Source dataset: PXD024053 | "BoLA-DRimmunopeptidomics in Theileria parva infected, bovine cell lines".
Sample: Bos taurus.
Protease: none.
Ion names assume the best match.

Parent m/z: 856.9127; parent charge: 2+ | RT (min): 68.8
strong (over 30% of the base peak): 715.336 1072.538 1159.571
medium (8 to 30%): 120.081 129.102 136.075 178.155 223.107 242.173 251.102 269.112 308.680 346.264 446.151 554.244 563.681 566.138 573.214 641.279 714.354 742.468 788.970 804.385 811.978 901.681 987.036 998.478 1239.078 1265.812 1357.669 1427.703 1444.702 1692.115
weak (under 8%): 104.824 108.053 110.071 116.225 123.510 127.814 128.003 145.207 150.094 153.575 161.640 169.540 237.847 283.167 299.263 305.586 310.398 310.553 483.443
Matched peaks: b10 = 1159.571; b9 = 1072.538; b6 = 715.336; b13 = 1444.702; immonium Y = 136.075; y9 = 998.478; b12 = 1357.669; y5 = 554.244; immonium F = 120.081; y6 = 641.279; y2 = 269.112; b14(2+) = 804.385; b4 = 446.151; y2-H2O = 251.102
Matches:
* DTNDLRPLFSPTSYS (0.99)
PTMs: none
Monoisotopic mass: 1711.8053 Da
Mass error: +3.2 ppm
Intensity explained: 52%
Cleavages seen: 7 of 14
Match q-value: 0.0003
Precursor neutral mass: 1711.811 Da